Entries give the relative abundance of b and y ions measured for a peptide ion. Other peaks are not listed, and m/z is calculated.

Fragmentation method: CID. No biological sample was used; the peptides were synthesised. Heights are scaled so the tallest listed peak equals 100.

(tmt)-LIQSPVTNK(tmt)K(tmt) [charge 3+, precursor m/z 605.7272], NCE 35
188.64	2.1 (y1++)
343.25	44.7 (b1+)
367.27	6.4 (y2++)
376.28	21.3 (y1+)
424.29	12.8 (y3++)
456.34	34.0 (b2+)
474.82	44.7 (y4++)
572.88	87.3 (y6++)
584.40	46.8 (b3+)
616.39	25.5 (y7++)
671.43	59.6 (b4+)
680.42	6.4 (y8++)
720.45	12.8 (b9++)
733.53	6.4 (y2+)
736.96	100.0 (y9++)
847.58	6.4 (y3+)
867.55	10.6 (b6+)
948.62	10.6 (y4+)
968.60	2.1 (b7+)
1082.64	2.1 (b8+)
1144.75	4.3 (y6+)
1231.78	4.3 (y7+)

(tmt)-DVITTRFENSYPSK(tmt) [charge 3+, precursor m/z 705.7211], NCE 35
280.68	4.1 (y3++)
345.20	30.6 (b1+)
376.28	24.5 (y1+)
444.27	14.3 (b2+)
458.28	18.4 (b6++)
463.31	12.2 (y2+)
531.81	6.1 (b7++)
557.35	16.3 (b3+)
560.36	100.0 (y3+)
596.33	36.7 (b8++)
600.81	4.1 (y8++)
653.35	28.6 (b9++)
658.40	12.2 (b4+)
678.86	16.3 (y9++)
696.87	22.4 (b10++)
723.42	20.4 (y4+)
729.38	2.0 (y10++)
759.45	8.2 (b5+)
778.40	42.8 (b11++)
779.91	18.4 (y11++)
810.46	14.3 (y5+)
826.93	8.2 (b12++)
836.45	32.6 (y12++)
870.44	14.3 (b13++)
885.98	53.1 (y13++)
924.50	24.5 (y6+)
1053.54	2.0 (y7+)
1191.66	2.0 (b8+)
1200.61	6.1 (y8+)
1555.80	8.2 (b11+)

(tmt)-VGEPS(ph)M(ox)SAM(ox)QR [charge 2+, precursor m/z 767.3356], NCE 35
303.18	4.0 (y2+)
304.64	2.0 (y5++)
329.24	10.0 (b1+)
386.26	10.0 (b2+)
450.21	7.0 (y3+)
461.66	1.0 (y7++)
510.19	2.0 (y8++)
515.30	100.0 (b3+)
521.25	5.0 (y4+)
603.22	2.0 (y10++)
608.28	10.0 (y5+)
612.36	3.0 (b4+)
755.32	12.0 (y6+)
779.35	1.0 (b5+)
922.32	31.0 (y7+)
926.39	2.0 (b6+)
1013.42	2.0 (b7+)
1019.37	32.0 (y8+)
1084.46	3.0 (b8+)
1205.43	6.0 (y10+)
1231.49	3.0 (b9+)
1359.55	3.0 (b10+)

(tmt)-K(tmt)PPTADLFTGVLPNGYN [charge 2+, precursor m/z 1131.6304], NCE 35
467.19	2.0 (y4+)
564.24	53.0 (y5+)
587.43	49.0 (b1+)
664.90	7.0 (b8++)
677.33	30.0 (y6+)
684.48	3.0 (b2+)
715.43	8.0 (b9++)
743.94	39.0 (b10++)
793.47	78.0 (b11++)
833.42	3.0 (y8+)
850.01	100.0 (b12++)
882.58	3.0 (b4+)
934.46	5.0 (y9+)
953.62	89.0 (b5+)
955.56	16.0 (b14++)
984.07	17.0 (b15++)
1065.60	24.0 (b16++)
1068.65	35.0 (b6+)
1081.53	16.0 (y10+)
1181.73	8.0 (b7+)
1194.62	3.0 (y11+)
1328.80	17.0 (b8+)
1380.68	1.0 (y13+)
1429.85	14.0 (b9+)
1486.87	4.0 (b10+)
1585.94	44.0 (b11+)
1675.83	11.0 (y16+)
1699.02	72.0 (b12+)